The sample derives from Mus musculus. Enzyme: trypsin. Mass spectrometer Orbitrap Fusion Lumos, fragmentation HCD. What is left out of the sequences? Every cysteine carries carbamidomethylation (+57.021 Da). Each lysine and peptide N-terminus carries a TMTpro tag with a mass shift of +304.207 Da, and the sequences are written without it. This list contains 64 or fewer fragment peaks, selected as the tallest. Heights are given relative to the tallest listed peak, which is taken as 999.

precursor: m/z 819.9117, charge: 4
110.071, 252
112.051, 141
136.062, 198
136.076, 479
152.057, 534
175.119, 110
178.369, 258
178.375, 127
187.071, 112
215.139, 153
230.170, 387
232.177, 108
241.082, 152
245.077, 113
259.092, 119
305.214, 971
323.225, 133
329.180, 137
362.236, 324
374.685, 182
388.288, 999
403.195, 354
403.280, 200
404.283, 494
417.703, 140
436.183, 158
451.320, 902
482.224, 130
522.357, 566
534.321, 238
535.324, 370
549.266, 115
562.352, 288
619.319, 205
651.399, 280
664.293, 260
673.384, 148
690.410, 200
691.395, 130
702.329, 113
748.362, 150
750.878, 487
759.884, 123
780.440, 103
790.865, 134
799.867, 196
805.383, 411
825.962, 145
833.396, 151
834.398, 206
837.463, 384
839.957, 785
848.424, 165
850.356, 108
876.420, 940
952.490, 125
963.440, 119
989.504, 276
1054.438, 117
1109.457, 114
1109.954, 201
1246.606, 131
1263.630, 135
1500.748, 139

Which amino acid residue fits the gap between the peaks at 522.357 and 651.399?
The step is 129.042; glutamate (E) has residue mass 129.043 and matches it.

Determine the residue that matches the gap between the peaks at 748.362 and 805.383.
The gap comes to 57.021. The residue that fits is glycine (G), residue mass 57.021.

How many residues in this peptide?
Peptide length = 22 residues.

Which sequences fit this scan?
{"GPCEGAIQEKPPDGS[Phospho]LDGEEAK": "99%"}

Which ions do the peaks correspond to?
305.21 = tag ion; 876.42 = b6; 451.32 = y1; 839.96 = b10(2+); 522.36 = y2; 750.88 = y12-H3PO4(2+); 805.38 = b5; 837.46 = y5; 362.24 = b1; 651.40 = y3; 989.50 = b7; 619.32 = b3; 690.41 = internal QEK; 799.87 = y12(2+); 848.42 = a6; 748.36 = b4; 1500.75 = y12-H3PO4; 790.87 = y12-H2O(2+); 1246.61 = b9; 952.49 = y6; 780.44 = y4

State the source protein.
Chloride intracellular channel protein 6 (Clic6, Q8BHB9), residues 290 to 311.